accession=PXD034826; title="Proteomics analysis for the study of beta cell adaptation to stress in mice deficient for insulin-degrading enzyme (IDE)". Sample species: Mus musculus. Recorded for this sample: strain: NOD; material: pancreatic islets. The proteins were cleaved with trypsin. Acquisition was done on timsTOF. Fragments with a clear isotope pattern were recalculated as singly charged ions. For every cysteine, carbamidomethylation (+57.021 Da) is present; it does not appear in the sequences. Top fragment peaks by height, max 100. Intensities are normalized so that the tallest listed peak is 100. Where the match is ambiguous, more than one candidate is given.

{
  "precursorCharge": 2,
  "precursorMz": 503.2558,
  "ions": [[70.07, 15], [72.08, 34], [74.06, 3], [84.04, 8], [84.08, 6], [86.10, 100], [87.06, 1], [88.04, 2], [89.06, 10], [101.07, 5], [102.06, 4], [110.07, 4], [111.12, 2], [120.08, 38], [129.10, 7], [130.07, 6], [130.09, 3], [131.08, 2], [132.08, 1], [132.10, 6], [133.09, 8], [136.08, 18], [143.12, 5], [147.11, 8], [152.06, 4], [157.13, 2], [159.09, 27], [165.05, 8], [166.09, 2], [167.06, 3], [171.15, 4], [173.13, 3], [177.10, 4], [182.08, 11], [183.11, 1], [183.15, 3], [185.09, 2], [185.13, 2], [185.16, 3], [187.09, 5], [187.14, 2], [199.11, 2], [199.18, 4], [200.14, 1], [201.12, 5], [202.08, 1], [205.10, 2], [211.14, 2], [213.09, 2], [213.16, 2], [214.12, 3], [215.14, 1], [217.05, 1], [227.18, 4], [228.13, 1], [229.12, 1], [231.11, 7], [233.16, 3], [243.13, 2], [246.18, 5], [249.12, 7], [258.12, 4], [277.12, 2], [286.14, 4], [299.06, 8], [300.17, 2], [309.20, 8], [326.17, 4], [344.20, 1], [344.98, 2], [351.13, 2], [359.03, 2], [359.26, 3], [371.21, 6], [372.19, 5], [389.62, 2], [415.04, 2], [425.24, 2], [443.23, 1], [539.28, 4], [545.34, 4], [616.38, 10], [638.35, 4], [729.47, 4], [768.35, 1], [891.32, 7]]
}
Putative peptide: DPIVNVWY (confidence 0.65); something unlisted (confidence 0.35)
Measured neutral mass: 1004.497 Da
Peak labels: {"86.10": "imm L/I", "72.08": "imm V", "159.09": "imm W", "136.08": "imm Y", "70.07": "imm P", "182.08": "y1", "326.17": "b3", "638.35": "b6", "539.28": "b5", "185.16": "internal IV-CO", "183.15": "internal PI-CO", "214.12": "internal VN", "213.09": "b2", "211.14": "internal PI", "213.16": "internal IV", "425.24": "b4", "88.04": "a1", "185.09": "a2", "87.06": "imm N"}